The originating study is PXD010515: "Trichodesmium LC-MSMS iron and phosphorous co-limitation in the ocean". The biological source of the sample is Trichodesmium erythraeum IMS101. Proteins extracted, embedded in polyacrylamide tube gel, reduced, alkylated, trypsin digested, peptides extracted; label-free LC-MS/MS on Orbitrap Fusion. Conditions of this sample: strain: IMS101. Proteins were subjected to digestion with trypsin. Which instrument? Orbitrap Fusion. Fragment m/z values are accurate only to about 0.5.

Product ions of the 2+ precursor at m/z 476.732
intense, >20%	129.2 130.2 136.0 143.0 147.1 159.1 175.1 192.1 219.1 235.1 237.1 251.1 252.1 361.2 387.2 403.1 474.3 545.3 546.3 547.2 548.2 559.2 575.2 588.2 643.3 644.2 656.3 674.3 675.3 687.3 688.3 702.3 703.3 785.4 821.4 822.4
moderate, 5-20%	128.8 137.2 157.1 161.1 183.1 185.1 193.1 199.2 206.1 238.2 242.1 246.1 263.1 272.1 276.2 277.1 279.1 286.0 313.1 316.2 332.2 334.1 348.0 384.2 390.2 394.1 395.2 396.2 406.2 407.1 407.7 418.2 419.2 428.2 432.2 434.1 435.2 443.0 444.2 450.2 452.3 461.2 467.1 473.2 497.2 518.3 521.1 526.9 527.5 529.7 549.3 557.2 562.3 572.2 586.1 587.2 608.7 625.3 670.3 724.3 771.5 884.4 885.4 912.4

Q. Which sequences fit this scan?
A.
1) MFEALADR 99%

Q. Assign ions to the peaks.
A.
674.3,y(6)
175.1,y(1)
545.3,y(5)
251.1,a(2)
821.4,y(7)
474.3,y(4)
675.3,y(6) M+1
361.2,y(3)
822.4,y(7) M+1
656.3,y(6)-H2O
546.3,y(5) M+1
390.2,b(3)-H2O
279.1,b(2)
461.2,b(4)-H2O

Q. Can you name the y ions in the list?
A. y1, y3, y4, y5, y6 and y7.